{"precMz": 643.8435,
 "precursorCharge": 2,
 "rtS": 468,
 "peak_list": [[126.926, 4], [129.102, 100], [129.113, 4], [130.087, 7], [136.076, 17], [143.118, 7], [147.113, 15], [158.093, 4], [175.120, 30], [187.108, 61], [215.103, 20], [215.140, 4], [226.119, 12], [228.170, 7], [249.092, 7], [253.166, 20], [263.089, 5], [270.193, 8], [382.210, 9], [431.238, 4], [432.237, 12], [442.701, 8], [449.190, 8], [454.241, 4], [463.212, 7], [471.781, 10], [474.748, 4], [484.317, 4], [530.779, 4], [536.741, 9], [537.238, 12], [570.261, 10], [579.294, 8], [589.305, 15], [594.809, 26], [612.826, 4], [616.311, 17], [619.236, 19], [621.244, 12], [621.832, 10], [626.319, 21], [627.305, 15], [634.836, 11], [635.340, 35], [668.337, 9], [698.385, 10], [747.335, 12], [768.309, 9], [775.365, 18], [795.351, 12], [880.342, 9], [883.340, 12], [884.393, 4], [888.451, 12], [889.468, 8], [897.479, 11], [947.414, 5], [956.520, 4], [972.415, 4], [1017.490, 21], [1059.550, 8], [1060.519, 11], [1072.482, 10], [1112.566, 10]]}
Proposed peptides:
* LRELGEQATNR, confident
Chemical formula: C52H91N19O19 | Precursor error: -1.1 ppm | Backbone bonds with an ion: 6 of 10 | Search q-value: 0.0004 | Neutral mass: 1285.672 Da
Peak labels:
129.113 → Imm-R
158.093 → y(1)-NH3
175.120 → y(1)
253.166 → b(2)-NH3
270.193 → b(2)
382.210 → b(3)-NH3
589.305 → y(5)
634.836 → p-H2O^2
635.340 → p-NH3^2
698.385 → b(6)
775.365 → y(7)
888.451 → y(8)
897.479 → b(8)
1017.490 → y(9)
1112.566 → b(10)

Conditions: The protease used was trypsin. The fragmentation method was HCD.